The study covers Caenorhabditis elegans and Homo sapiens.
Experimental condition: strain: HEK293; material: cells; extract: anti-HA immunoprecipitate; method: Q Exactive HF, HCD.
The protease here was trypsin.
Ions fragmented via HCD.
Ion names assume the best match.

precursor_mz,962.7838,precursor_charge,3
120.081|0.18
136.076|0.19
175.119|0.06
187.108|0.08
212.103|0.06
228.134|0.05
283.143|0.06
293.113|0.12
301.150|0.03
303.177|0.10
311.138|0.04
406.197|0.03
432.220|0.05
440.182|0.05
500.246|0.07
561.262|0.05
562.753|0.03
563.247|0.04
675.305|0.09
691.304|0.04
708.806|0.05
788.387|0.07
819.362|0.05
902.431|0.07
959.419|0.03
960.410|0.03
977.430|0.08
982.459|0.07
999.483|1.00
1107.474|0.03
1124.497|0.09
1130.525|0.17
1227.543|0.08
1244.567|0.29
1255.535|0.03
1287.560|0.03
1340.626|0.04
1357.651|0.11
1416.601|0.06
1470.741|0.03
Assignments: 120.081 immonium F, 136.076 immonium Y, 175.119 y1, 212.103 internal PN, 228.134 internal LN, 283.143 internal FY-CO, 293.113 internal YE, 301.150 internal NK(+58.01), 303.177 y2, 311.138 internal FY, 406.197 internal YEI, 432.220 y3, 440.182 internal FYE, 500.246 y8++, 561.262 y4, 562.753 b9++, 563.247 b4, 675.305 y5, 691.304 b5, 708.806 b11++, 788.387 y6, 819.362 b6, 902.431 y7, 959.419 b8-H2O, 960.410 b8-NH3, 977.430 b8, 982.459 y8-NH3, 999.483 y8, 1107.474 b9-NH3, 1124.497 b9, 1130.525 y9, 1227.543 y10-NH3, 1244.567 y10, 1287.560 b10, 1340.626 y11-NH3, 1357.651 y11, 1416.601 b11, 1470.741 y12
Likeliest peptide: FNK(+58.01)DQQSAFYEILNMPNLNEEQR (70%)
Neutral mass: 2885.330 Da